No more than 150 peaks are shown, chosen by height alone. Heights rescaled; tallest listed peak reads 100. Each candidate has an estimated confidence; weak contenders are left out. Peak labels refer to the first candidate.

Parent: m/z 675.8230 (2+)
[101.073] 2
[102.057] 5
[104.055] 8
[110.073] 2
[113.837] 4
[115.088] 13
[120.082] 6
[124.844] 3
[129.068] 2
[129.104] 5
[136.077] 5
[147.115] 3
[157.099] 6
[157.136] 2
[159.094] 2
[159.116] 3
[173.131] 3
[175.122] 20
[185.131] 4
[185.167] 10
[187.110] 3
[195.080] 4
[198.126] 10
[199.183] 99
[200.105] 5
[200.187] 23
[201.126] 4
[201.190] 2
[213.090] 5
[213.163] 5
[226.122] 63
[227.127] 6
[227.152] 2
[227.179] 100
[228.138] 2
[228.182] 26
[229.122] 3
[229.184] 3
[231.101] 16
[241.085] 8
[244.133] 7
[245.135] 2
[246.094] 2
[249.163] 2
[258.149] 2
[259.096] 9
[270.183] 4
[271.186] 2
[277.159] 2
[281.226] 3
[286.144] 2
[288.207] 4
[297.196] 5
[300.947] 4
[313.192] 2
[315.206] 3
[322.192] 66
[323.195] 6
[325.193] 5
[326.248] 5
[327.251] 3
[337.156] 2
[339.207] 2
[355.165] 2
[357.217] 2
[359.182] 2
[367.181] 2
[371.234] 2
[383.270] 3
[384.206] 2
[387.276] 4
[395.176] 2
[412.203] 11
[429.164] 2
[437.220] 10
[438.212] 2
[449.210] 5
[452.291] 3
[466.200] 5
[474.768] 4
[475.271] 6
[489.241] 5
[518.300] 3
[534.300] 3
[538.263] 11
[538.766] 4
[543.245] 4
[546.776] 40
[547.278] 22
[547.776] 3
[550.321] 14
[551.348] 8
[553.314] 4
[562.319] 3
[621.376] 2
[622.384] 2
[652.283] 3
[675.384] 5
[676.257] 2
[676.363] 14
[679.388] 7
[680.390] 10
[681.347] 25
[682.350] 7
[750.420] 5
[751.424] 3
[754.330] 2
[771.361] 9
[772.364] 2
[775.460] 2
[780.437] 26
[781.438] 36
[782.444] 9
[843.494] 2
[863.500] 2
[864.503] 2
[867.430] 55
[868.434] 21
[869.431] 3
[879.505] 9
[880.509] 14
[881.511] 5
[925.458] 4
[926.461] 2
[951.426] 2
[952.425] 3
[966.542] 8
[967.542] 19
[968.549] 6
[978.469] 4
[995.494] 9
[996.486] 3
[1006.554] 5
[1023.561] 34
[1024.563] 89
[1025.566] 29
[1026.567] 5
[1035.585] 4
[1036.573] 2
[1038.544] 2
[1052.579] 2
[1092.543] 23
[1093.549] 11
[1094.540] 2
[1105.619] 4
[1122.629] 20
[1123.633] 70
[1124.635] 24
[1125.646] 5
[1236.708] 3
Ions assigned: 175.122: y1 | 322.192: y2 | 437.220: y3 | 681.347: y5 | 867.430: y6 | 995.494: y7 | 1092.543: y8 | 546.776: y8^2 | 259.096: b2 | 978.469: y7-NH3 | 489.241: y7-H2O^2 | 538.263: y8-NH3^2 | 241.085: b2-H2O | 466.200: b4-H2O | 652.283: b5-H2O | 102.057: a1 | 231.101: a2 | 337.156: int EPQ-H2O | 355.165: int EPQ | 412.203: int PQW | 543.245: int PQWM | 771.361: int PQWMLD | 101.073: immonium Q | 104.055: immonium M | 120.082: immonium F | 159.094: immonium W | 323.195: y2+i | 538.766: y8-NH3^2+i | 547.278: y8^2+i | 547.776: y8^2+2i | 682.350: y5+i | 772.364: int PQWMLD+i | 868.434: y6+i | 869.431: y6+2i | 1093.549: y8+i
Hits:
1. EEPQWMLDFR, probability 99%
Modifications: none
Chemical formula: C61H87N15O18S
Share of listed intensity explained: 29%
Residues the ladder does not order: M6-L7
Likely co-fragmented peptide: LLVGSVTEYVIR/2 at m/z 674.90, with 227.179: b2 | 288.207: y2 | 326.248: b3 | 383.270: b4 | 387.276: y3 | 679.388: y5 | 780.437: y6 | 879.505: y7 | 966.542: y8 | 1023.561: y9 | 1122.629: y10

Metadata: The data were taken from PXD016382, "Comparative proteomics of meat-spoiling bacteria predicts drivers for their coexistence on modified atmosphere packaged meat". Recorded for this sample: material: bacterial cells; medium: meat simulation medium; time: exponential growth phase. The digest was prepared with trypsin. Mass spectrometer: Q Exactive HF-X. Fragmentation method: HCD.